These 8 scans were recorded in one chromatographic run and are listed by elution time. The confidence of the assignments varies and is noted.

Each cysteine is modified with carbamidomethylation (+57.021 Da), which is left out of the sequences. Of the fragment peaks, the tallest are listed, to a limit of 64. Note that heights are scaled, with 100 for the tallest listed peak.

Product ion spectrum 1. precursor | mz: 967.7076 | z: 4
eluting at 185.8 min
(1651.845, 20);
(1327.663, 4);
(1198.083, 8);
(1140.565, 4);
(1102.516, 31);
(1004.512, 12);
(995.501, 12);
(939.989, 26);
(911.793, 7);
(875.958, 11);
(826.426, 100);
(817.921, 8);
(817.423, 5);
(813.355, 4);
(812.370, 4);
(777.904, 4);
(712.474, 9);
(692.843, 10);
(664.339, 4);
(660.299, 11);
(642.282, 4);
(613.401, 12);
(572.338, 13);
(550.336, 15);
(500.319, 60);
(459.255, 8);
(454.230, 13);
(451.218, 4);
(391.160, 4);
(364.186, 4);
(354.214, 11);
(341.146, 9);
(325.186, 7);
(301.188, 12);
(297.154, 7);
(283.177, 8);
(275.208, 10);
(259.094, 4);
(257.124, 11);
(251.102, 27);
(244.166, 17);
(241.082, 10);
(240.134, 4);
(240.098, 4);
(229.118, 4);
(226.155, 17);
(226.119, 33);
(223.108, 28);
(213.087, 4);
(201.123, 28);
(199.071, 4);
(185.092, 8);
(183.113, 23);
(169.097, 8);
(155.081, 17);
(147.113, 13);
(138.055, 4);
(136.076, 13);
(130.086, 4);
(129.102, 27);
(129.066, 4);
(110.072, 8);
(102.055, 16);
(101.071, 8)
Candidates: {"SYLSSSAPSSS[Phospho]PAGLDGSQQGAVPGLGPKPGCTDLGTGPK picked at isotope +2": "25%", "SYLSS[Phospho]SAPSSSPAGLDGSQQ[Deamidated]GAVPGLGPKPGCTDLGTGPK picked at isotope +1": "25%", "SYLSSS[Phospho]APSSSPAGLDGSQQGAVPGLGPKPGCTDLGTGPK picked at isotope +2": "10%", "SYLSSSAPS[Phospho]SSPAGLDGSQQGAVPGLGPKPGCTDLGTGPK picked at isotope +2": "10%"}
Identified fragments (first sequence):
(1651.845, 20) "y17";
(1327.663, 4) "y13";
(1198.083, 8) "?";
(1140.565, 4) "?";
(1102.516, 31) "y11";
(1004.512, 12) "?";
(995.501, 12) "y21-NH3++";
(939.989, 26) "y20++";
(911.793, 7) "?";
(875.958, 11) "y18++";
(826.426, 100) "y17++";
(817.921, 8) "y17-NH3++";
(817.423, 5) "y17-H2O++";
(813.355, 4) "?";
(812.370, 4) "?";
(777.904, 4) "y16++";
(712.474, 9) "?";
(692.843, 10) "y14++";
(664.339, 4) "y13++";
(660.299, 11) "?";
(642.282, 4) "?";
(613.401, 12) "?";
(572.338, 13) "y6";
(550.336, 15) "int(PGLGPK)";
(500.319, 60) "?";
(459.255, 8) "y5";
(454.230, 13) "int(PAGLD)";
(451.218, 4) "b4";
(391.160, 4) "?";
(364.186, 4) "b3";
(354.214, 11) "?";
(341.146, 9) "?";
(325.186, 7) "int(GAVP)";
(301.188, 12) "y3";
(297.154, 7) "?";
(283.177, 8) "y3-H2O";
(275.208, 10) "?";
(259.094, 4) "?";
(257.124, 11) "int(QQ)";
(251.102, 27) "b2";
(244.166, 17) "y2";
(241.082, 10) "?";
(240.134, 4) "?";
(240.098, 4) "?";
(229.118, 4) "int(LD)";
(226.155, 17) "y2-H2O";
(226.119, 33) "int(PAG)";
(223.108, 28) "a2";
(213.087, 4) "?";
(201.123, 28) "int(LS)";
(199.071, 4) "?";
(185.092, 8) "int(PS)";
(183.113, 23) "int(LS-H2O)";
(169.097, 8) "int(AP)";
(155.081, 17) "int(PG)";
(147.113, 13) "y1";
(138.055, 4) "?";
(136.076, 13) "immonium Y";
(130.086, 4) "y1-NH3";
(129.102, 27) "y1-H2O";
(129.066, 4) "int(AG)";
(110.072, 8) "?";
(102.055, 16) "?";
(101.071, 8) "immonium Q"

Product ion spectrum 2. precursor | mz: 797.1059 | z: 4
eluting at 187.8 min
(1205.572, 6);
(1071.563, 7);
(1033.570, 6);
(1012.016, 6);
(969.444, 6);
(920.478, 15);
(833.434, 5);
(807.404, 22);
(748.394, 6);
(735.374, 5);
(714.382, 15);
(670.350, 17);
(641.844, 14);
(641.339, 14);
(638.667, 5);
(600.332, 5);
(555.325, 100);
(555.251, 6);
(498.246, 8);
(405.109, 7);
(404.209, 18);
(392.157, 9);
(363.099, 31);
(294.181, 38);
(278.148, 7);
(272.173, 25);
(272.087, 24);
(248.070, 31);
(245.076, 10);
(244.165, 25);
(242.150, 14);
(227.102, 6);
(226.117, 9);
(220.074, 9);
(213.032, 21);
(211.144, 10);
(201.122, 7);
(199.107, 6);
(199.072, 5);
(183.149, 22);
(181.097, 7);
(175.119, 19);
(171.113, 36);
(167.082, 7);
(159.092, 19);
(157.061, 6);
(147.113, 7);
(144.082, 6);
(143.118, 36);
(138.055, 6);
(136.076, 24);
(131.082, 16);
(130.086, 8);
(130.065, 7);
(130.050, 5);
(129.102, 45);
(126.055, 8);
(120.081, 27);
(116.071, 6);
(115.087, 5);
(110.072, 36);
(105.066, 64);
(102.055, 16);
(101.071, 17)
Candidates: {"SCDEPLT[Phospho]PPPHS[Phospho]PTSM[Oxidation]LQLIHDPVSPR picked at isotope +1": "50%", "SCDEPLT[Phospho]PPPHSPTS[Phospho]M[Oxidation]LQLIHDPVSPR picked at isotope +1": "15%", "SCDEPLTPPPHS[Phospho]PTS[Phospho]M[Oxidation]LQLIHDPVSPR picked at isotope +1": "10%", "SCDEPLT[Phospho]PPPHSPT[Phospho]SM[Oxidation]LQLIHDPVSPR picked at isotope +1": "5%"}
Localization is not certain.
Identified fragments (first sequence):
(1205.572, 6) "?";
(1071.563, 7) "?";
(1033.570, 6) "y9";
(1012.016, 6) "?";
(969.444, 6) "?";
(920.478, 15) "y8";
(833.434, 5) "?";
(807.404, 22) "y7";
(748.394, 6) "?";
(735.374, 5) "?";
(714.382, 15) "?";
(670.350, 17) "y6";
(641.844, 14) "?";
(641.339, 14) "?";
(638.667, 5) "?";
(600.332, 5) "?";
(555.325, 100) "y5";
(555.251, 6) "?";
(498.246, 8) "?";
(405.109, 7) "int(CDE)";
(404.209, 18) "y7++";
(392.157, 9) "int(PLT[Phospho])";
(363.099, 31) "b3";
(294.181, 38) "?";
(278.148, 7) "?";
(272.173, 25) "y2";
(272.087, 24) "?";
(248.070, 31) "b2";
(245.076, 10) "?";
(244.165, 25) "?";
(242.150, 14) "?";
(227.102, 6) "?";
(226.117, 9) "?";
(220.074, 9) "a2";
(213.032, 21) "?";
(211.144, 10) "?";
(201.122, 7) "?";
(199.107, 6) "?";
(199.072, 5) "?";
(183.149, 22) "?";
(181.097, 7) "?";
(175.119, 19) "y1";
(171.113, 36) "?";
(167.082, 7) "?";
(159.092, 19) "?";
(157.061, 6) "?";
(147.113, 7) "?";
(144.082, 6) "?";
(143.118, 36) "?";
(138.055, 6) "?";
(136.076, 24) "?";
(131.082, 16) "?";
(130.086, 8) "?";
(130.065, 7) "?";
(130.050, 5) "?";
(129.102, 45) "?";
(126.055, 8) "?";
(120.081, 27) "?";
(116.071, 6) "?";
(115.087, 5) "?";
(110.072, 36) "immonium H";
(105.066, 64) "?";
(102.055, 16) "immonium E";
(101.071, 17) "immonium Q"

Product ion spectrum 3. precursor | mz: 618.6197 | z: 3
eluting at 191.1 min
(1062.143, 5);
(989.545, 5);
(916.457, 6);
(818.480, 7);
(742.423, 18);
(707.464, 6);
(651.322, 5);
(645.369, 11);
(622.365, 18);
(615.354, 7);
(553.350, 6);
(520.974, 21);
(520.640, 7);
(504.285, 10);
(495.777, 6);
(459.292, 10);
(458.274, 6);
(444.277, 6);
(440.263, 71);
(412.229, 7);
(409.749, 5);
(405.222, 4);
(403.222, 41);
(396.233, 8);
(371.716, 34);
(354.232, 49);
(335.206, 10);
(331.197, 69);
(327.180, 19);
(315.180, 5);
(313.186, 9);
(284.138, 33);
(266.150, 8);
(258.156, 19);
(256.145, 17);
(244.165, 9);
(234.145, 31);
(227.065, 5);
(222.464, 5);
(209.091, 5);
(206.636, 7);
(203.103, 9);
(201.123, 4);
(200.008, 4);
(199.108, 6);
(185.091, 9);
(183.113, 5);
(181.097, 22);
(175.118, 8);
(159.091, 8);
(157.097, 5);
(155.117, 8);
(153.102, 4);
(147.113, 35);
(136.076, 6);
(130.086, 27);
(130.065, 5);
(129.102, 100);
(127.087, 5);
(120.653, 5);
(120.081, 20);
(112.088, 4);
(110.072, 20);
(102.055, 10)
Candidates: {"RTS[Phospho]IIS[Phospho]LT[Phospho]PWKPSK": "95%"}
Backbone bonds with an ion: 8 of 13
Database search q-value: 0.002
Order not fixed by the main ion series: R1-T2, S3-I5, S6-T8
Identified fragments:
(1062.143, 5) "?";
(989.545, 5) "?";
(916.457, 6) "?";
(818.480, 7) "?";
(742.423, 18) "y6";
(707.464, 6) "?";
(651.322, 5) "b5";
(645.369, 11) "y5";
(622.365, 18) "?";
(615.354, 7) "?";
(553.350, 6) "b5-H3PO4";
(520.974, 21) "?";
(520.640, 7) "?";
(504.285, 10) "?";
(495.777, 6) "?";
(459.292, 10) "y4";
(458.274, 6) "?";
(444.277, 6) "?";
(440.263, 71) "b4-H3PO4";
(412.229, 7) "?";
(409.749, 5) "?";
(405.222, 4) "?";
(403.222, 41) "?";
(396.233, 8) "?";
(371.716, 34) "y6++";
(354.232, 49) "?";
(335.206, 10) "?";
(331.197, 69) "y3";
(327.180, 19) "b3-H3PO4";
(315.180, 5) "?";
(313.186, 9) "y3-H2O";
(284.138, 33) "?";
(266.150, 8) "?";
(258.156, 19) "b2";
(256.145, 17) "?";
(244.165, 9) "?";
(234.145, 31) "y2";
(227.065, 5) "?";
(222.464, 5) "?";
(209.091, 5) "?";
(206.636, 7) "?";
(203.103, 9) "?";
(201.123, 4) "?";
(200.008, 4) "?";
(199.108, 6) "?";
(185.091, 9) "?";
(183.113, 5) "?";
(181.097, 22) "?";
(175.118, 8) "?";
(159.091, 8) "immonium W";
(157.097, 5) "y3-H2O++";
(155.117, 8) "?";
(153.102, 4) "?";
(147.113, 35) "y1";
(136.076, 6) "?";
(130.086, 27) "y1-NH3";
(130.065, 5) "?";
(129.102, 100) "y1-H2O";
(127.087, 5) "?";
(120.653, 5) "?";
(120.081, 20) "?";
(112.088, 4) "immonium R-NH3";
(110.072, 20) "?";
(102.055, 10) "?"

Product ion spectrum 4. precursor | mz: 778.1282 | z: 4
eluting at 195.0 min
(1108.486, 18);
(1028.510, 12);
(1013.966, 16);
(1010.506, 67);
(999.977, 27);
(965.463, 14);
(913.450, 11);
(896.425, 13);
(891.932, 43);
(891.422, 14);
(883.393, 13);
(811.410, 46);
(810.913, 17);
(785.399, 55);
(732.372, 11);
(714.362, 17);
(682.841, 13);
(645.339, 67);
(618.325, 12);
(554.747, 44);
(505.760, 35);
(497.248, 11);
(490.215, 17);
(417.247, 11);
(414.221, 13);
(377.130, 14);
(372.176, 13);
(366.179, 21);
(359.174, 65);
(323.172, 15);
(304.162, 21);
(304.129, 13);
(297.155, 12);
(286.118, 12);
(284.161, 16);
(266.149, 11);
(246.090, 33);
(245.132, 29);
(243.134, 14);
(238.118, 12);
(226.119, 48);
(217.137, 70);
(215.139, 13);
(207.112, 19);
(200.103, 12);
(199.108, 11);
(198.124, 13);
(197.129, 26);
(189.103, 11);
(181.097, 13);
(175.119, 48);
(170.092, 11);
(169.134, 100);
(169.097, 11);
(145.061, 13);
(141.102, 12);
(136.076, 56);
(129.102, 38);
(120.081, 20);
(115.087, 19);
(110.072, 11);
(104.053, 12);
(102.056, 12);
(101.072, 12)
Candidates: {"IMNMIEEIKTPASTPVSGTPQAS[Phospho]PMIER picked at isotope +1": "90%"}
Backbone bonds with an ion: 8 of 27
Order not fixed by the main ion series: I1-M2, I5-T19, P20-S23, P24-M25
Identified fragments:
(1108.486, 18) "y9";
(1028.510, 12) "?";
(1013.966, 16) "?";
(1010.506, 67) "y9-H3PO4";
(999.977, 27) "?";
(965.463, 14) "?";
(913.450, 11) "y8-H3PO4";
(896.425, 13) "?";
(891.932, 43) "?";
(891.422, 14) "?";
(883.393, 13) "?";
(811.410, 46) "?";
(810.913, 17) "?";
(785.399, 55) "y7-H3PO4";
(732.372, 11) "?";
(714.362, 17) "y6-H3PO4";
(682.841, 13) "?";
(645.339, 67) "y5";
(618.325, 12) "?";
(554.747, 44) "y9++";
(505.760, 35) "y9-H3PO4++";
(497.248, 11) "?";
(490.215, 17) "b4";
(417.247, 11) "y3";
(414.221, 13) "?";
(377.130, 14) "int(MNM)";
(372.176, 13) "int(IEE)";
(366.179, 21) "?";
(359.174, 65) "b3";
(323.172, 15) "y5++";
(304.162, 21) "y2";
(304.129, 13) "?";
(297.155, 12) "int(PQA)";
(286.118, 12) "?";
(284.161, 16) "int(PVS)";
(266.149, 11) "int(PVS-H2O)";
(246.090, 33) "?";
(245.132, 29) "b2";
(243.134, 14) "?";
(238.118, 12) "?";
(226.119, 48) "?";
(217.137, 70) "a2";
(215.139, 13) "?";
(207.112, 19) "?";
(200.103, 12) "?";
(199.108, 11) "?";
(198.124, 13) "?";
(197.129, 26) "?";
(189.103, 11) "?";
(181.097, 13) "?";
(175.119, 48) "y1";
(170.092, 11) "?";
(169.134, 100) "?";
(169.097, 11) "?";
(145.061, 13) "?";
(141.102, 12) "?";
(136.076, 56) "?";
(129.102, 38) "?";
(120.081, 20) "?";
(115.087, 19) "?";
(110.072, 11) "?";
(104.053, 12) "immonium M";
(102.056, 12) "immonium E";
(101.072, 12) "immonium Q"

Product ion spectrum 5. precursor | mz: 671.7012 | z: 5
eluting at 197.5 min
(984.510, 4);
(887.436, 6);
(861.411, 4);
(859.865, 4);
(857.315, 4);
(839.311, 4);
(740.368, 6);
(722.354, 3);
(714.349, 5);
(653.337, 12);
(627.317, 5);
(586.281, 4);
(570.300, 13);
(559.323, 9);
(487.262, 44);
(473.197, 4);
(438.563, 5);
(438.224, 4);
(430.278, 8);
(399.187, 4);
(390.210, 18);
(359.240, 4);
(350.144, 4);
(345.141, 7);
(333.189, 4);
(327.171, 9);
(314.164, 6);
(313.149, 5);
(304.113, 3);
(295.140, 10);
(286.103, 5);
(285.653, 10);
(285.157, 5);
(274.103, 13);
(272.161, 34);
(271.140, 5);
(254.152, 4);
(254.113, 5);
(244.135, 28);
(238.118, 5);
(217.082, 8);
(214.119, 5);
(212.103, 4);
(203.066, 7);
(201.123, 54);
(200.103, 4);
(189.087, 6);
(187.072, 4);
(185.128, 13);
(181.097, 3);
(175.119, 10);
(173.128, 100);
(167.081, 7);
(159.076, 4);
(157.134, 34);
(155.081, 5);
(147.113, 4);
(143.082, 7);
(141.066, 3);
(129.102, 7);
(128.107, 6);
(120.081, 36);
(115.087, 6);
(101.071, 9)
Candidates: {"TVAISDAAQLPHDYCTT[Phospho]PGGTLFSTT[Phospho]PGGTR picked at isotope +2": "20%", "TVAIS[Phospho]DAAQLPHDYCTTPGGTLFSTT[Phospho]PGGTR picked at isotope +2": "20%", "TVAISDAAQLPHDYCT[Phospho]TPGGTLFSTT[Phospho]PGGTR picked at isotope +2": "5%"}
Localization is not certain.
Identified fragments (first sequence):
(984.510, 4) "?";
(887.436, 6) "?";
(861.411, 4) "?";
(859.865, 4) "?";
(857.315, 4) "?";
(839.311, 4) "?";
(740.368, 6) "?";
(722.354, 3) "?";
(714.349, 5) "?";
(653.337, 12) "?";
(627.317, 5) "?";
(586.281, 4) "?";
(570.300, 13) "y6-H3PO4";
(559.323, 9) "?";
(487.262, 44) "y5";
(473.197, 4) "?";
(438.563, 5) "?";
(438.224, 4) "?";
(430.278, 8) "?";
(399.187, 4) "?";
(390.210, 18) "y4";
(359.240, 4) "?";
(350.144, 4) "int(PHD)";
(345.141, 7) "int(SDAA)";
(333.189, 4) "y3";
(327.171, 9) "?";
(314.164, 6) "?";
(313.149, 5) "int(PGGT)";
(304.113, 3) "?";
(295.140, 10) "?";
(286.103, 5) "?";
(285.653, 10) "y6-H3PO4++";
(285.157, 5) "?";
(274.103, 13) "int(SDA)";
(272.161, 34) "b3";
(271.140, 5) "int(AAQ)";
(254.152, 4) "b3-H2O";
(254.113, 5) "?";
(244.135, 28) "y5++";
(238.118, 5) "?";
(217.082, 8) "?";
(214.119, 5) "?";
(212.103, 4) "int(PGG)";
(203.066, 7) "int(SD)";
(201.123, 54) "b2";
(200.103, 4) "int(AQ)";
(189.087, 6) "int(ST)";
(187.072, 4) "int(DA)";
(185.128, 13) "int(AI)";
(181.097, 3) "?";
(175.119, 10) "y1";
(173.128, 100) "a2";
(167.081, 7) "?";
(159.076, 4) "int(GT)";
(157.134, 34) "int(AI-CO)";
(155.081, 5) "int(PG)";
(147.113, 4) "?";
(143.082, 7) "int(AA)";
(141.066, 3) "int(GT-H2O)";
(129.102, 7) "?";
(128.107, 6) "?";
(120.081, 36) "immonium F";
(115.087, 6) "int(AA-CO)";
(101.071, 9) "immonium Q"

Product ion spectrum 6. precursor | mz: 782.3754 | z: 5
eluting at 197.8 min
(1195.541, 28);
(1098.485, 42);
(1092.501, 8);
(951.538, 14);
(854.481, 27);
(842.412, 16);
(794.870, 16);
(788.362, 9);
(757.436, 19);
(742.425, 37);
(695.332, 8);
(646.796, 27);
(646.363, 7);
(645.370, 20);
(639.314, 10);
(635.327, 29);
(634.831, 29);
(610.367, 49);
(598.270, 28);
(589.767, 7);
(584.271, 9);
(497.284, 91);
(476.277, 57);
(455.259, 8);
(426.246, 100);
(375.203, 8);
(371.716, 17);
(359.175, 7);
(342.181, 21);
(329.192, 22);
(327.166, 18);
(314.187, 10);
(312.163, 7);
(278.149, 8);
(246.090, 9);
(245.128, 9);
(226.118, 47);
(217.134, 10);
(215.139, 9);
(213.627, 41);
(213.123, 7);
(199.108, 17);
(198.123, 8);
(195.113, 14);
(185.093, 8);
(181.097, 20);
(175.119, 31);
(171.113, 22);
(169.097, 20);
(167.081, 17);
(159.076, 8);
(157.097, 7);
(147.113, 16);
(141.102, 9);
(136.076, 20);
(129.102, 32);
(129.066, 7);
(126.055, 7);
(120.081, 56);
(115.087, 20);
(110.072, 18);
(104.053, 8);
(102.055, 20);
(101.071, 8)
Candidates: {"SDNSDIRPSGS[Phospho]PPPPTLPAS[Phospho]PSNHVSSLPPFIAPPGR picked at isotope +2": "25%", "SDNSDIRPSGS[Phospho]PPPPTLPASPSNHVS[Phospho]SLPPFIAPPGR picked at isotope +2": "20%", "SDNSDIRPSGS[Phospho]PPPPTLPASPSNHVSS[Phospho]LPPFIAPPGR picked at isotope +2": "15%", "SDNSDIRPSGS[Phospho]PPPPTLPASPS[Phospho]NHVSSLPPFIAPPGR picked at isotope +2": "5%"}
Localization is not certain.
Identified fragments (first sequence):
(1195.541, 28) "b12-H3PO4";
(1098.485, 42) "b11-H3PO4";
(1092.501, 8) "?";
(951.538, 14) "y9";
(854.481, 27) "y8";
(842.412, 16) "?";
(794.870, 16) "?";
(788.362, 9) "b7";
(757.436, 19) "y7";
(742.425, 37) "?";
(695.332, 8) "b14-H3PO4++";
(646.796, 27) "b13-H3PO4++";
(646.363, 7) "?";
(645.370, 20) "?";
(639.314, 10) "?";
(635.327, 29) "?";
(634.831, 29) "?";
(610.367, 49) "y6";
(598.270, 28) "b12-H3PO4++";
(589.767, 7) "?";
(584.271, 9) "?";
(497.284, 91) "y5";
(476.277, 57) "y9++";
(455.259, 8) "?";
(426.246, 100) "y4";
(375.203, 8) "?";
(371.716, 17) "?";
(359.175, 7) "?";
(342.181, 21) "int(PPF)";
(329.192, 22) "y3";
(327.166, 18) "?";
(314.187, 10) "?";
(312.163, 7) "y3-NH3";
(278.149, 8) "?";
(246.090, 9) "?";
(245.128, 9) "int(PF)";
(226.118, 47) "?";
(217.134, 10) "int(PF-CO)";
(215.139, 9) "int(TL)";
(213.627, 41) "y4++";
(213.123, 7) "?";
(199.108, 17) "int(PT)";
(198.123, 8) "?";
(195.113, 14) "int(PP)";
(185.093, 8) "int(PS)";
(181.097, 20) "int(PT-H2O)";
(175.119, 31) "y1";
(171.113, 22) "int(PT-CO)";
(169.097, 20) "int(PA)";
(167.081, 17) "int(PS-H2O)";
(159.076, 8) "?";
(157.097, 7) "int(PS-CO)";
(147.113, 16) "?";
(141.102, 9) "int(PA-CO)";
(136.076, 20) "?";
(129.102, 32) "?";
(129.066, 7) "?";
(126.055, 7) "?";
(120.081, 56) "immonium F";
(115.087, 20) "?";
(110.072, 18) "immonium H";
(104.053, 8) "?";
(102.055, 20) "?";
(101.071, 8) "?"

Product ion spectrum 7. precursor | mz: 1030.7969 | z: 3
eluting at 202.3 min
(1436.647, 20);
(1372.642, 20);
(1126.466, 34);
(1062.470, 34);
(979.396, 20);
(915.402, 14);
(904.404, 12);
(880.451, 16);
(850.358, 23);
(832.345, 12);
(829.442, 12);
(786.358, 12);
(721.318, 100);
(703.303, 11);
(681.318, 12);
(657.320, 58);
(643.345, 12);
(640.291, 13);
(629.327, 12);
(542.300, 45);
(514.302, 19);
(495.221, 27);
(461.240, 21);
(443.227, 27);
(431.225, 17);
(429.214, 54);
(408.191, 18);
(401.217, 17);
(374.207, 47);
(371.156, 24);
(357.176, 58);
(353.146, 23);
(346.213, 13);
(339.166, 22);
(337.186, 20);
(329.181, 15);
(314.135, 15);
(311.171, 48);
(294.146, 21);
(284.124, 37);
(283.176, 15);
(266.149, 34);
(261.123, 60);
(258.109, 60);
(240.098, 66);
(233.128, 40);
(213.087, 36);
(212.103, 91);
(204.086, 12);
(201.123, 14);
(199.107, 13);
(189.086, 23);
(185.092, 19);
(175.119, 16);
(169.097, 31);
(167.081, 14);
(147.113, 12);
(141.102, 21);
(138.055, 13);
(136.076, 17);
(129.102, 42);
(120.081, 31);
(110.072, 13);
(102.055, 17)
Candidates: {"STSVPAPYISVTPDAS[Phospho]PNVFEEPESNM[Oxidation]K picked at isotope +1": "35%", "STSVPAPYISVT[Phospho]PDASPNVFEEPESNM[Oxidation]K picked at isotope +1": "20%", "STS[Phospho]VPAPYISVTPDASPNVFEEPESNM[Oxidation]K picked at isotope +1": "15%", "STSVPAPYIS[Phospho]VTPDASPNVFEEPESNM[Oxidation]K picked at isotope +1": "10%"}
Localization is not certain.
Identified fragments (first sequence):
(1436.647, 20) "y12";
(1372.642, 20) "y12-CH4SO";
(1126.466, 34) "y9";
(1062.470, 34) "y9-CH4SO";
(979.396, 20) "y8";
(915.402, 14) "y8-CH4SO";
(904.404, 12) "?";
(880.451, 16) "?";
(850.358, 23) "y7";
(832.345, 12) "y7-H2O";
(829.442, 12) "?";
(786.358, 12) "y7-CH4SO";
(721.318, 100) "y6";
(703.303, 11) "y6-H2O";
(681.318, 12) "?";
(657.320, 58) "y6-CH4SO";
(643.345, 12) "?";
(640.291, 13) "?";
(629.327, 12) "int(PAPYIS)";
(542.300, 45) "?";
(514.302, 19) "?";
(495.221, 27) "y4";
(461.240, 21) "int(PYIS)";
(443.227, 27) "?";
(431.225, 17) "y4-CH4SO";
(429.214, 54) "int(PAPY)";
(408.191, 18) "y3";
(401.217, 17) "?";
(374.207, 47) "int(PYI)";
(371.156, 24) "?";
(357.176, 58) "b4-H2O";
(353.146, 23) "?";
(346.213, 13) "?";
(339.166, 22) "?";
(337.186, 20) "?";
(329.181, 15) "?";
(314.135, 15) "int(TPD)";
(311.171, 48) "int(PNV)";
(294.146, 21) "y2";
(284.124, 37) "int(PDA)";
(283.176, 15) "?";
(266.149, 34) "int(PAP)";
(261.123, 60) "?";
(258.109, 60) "b3-H2O";
(240.098, 66) "?";
(233.128, 40) "?";
(213.087, 36) "?";
(212.103, 91) "?";
(204.086, 12) "?";
(201.123, 14) "?";
(199.107, 13) "?";
(189.086, 23) "b2";
(185.092, 19) "?";
(175.119, 16) "?";
(169.097, 31) "?";
(167.081, 14) "?";
(147.113, 12) "y1";
(141.102, 21) "?";
(138.055, 13) "?";
(136.076, 17) "immonium Y";
(129.102, 42) "y1-H2O";
(120.081, 31) "immonium F";
(110.072, 13) "?";
(102.055, 17) "immonium E"

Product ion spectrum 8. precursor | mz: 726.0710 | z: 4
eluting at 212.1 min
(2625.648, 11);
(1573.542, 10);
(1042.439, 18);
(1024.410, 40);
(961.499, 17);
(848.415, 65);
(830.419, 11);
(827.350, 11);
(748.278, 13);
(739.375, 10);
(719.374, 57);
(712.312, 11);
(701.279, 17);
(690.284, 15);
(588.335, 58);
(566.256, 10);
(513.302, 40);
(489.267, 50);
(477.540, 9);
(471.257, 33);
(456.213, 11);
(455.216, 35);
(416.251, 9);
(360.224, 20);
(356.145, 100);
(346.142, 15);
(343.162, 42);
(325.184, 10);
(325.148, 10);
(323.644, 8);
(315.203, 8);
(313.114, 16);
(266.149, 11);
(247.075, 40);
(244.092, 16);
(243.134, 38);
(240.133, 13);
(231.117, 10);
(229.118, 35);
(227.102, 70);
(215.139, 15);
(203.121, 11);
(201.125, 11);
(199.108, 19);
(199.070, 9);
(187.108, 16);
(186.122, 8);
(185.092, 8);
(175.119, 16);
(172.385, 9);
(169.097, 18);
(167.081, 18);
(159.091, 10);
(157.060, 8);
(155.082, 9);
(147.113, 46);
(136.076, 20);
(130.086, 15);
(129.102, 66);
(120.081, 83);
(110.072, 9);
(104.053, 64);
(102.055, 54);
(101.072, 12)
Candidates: {"ES[Phospho]EKQQDSQPEEVMDVLEMVENVK picked at isotope +1": "50%", "ESEKQQDS[Phospho]QPEEVMDVLEMVENVK picked at isotope +1": "45%"}
Localization is not certain.
Identified fragments (first sequence):
(2625.648, 11) "?";
(1573.542, 10) "?";
(1042.439, 18) "b9-H3PO4";
(1024.410, 40) "?";
(961.499, 17) "y8";
(848.415, 65) "y7";
(830.419, 11) "?";
(827.350, 11) "b7-H3PO4";
(748.278, 13) "b12++";
(739.375, 10) "?";
(719.374, 57) "y6";
(712.312, 11) "?";
(701.279, 17) "int(PEEVMD)";
(690.284, 15) "?";
(588.335, 58) "y5";
(566.256, 10) "?";
(513.302, 40) "?";
(489.267, 50) "y4";
(477.540, 9) "?";
(471.257, 33) "y4-H2O";
(456.213, 11) "b4-H3PO4";
(455.216, 35) "int(PEEV)";
(416.251, 9) "?";
(360.224, 20) "y3";
(356.145, 100) "int(PEE)";
(346.142, 15) "int(VMD)";
(343.162, 42) "int(VEN)";
(325.184, 10) "?";
(325.148, 10) "int(VEN-H2O)";
(323.644, 8) "?";
(315.203, 8) "?";
(313.114, 16) "?";
(266.149, 11) "?";
(247.075, 40) "?";
(244.092, 16) "?";
(243.134, 38) "?";
(240.133, 13) "?";
(231.117, 10) "?";
(229.118, 35) "?";
(227.102, 70) "?";
(215.139, 15) "?";
(203.121, 11) "?";
(201.125, 11) "?";
(199.108, 19) "?";
(199.070, 9) "b2-H3PO4";
(187.108, 16) "?";
(186.122, 8) "?";
(185.092, 8) "?";
(175.119, 16) "?";
(172.385, 9) "?";
(169.097, 18) "?";
(167.081, 18) "?";
(159.091, 10) "?";
(157.060, 8) "?";
(155.082, 9) "?";
(147.113, 46) "y1";
(136.076, 20) "?";
(130.086, 15) "y1-NH3";
(129.102, 66) "y1-H2O";
(120.081, 83) "?";
(110.072, 9) "?";
(104.053, 64) "immonium M";
(102.055, 54) "a1";
(101.072, 12) "immonium Q"

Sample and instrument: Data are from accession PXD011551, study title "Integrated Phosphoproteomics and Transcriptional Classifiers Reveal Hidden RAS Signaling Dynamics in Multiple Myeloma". Sample source (organism): Homo sapiens. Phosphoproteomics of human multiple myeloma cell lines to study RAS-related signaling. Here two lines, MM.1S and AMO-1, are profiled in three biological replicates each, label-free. The sample: health: multiple myeloma; strain: MM.1S; extract: phosphopeptide enrichment (Fe3+-IMAC). Enzyme: trypsin. Run on Q Exactive Plus, fragmented with HCD.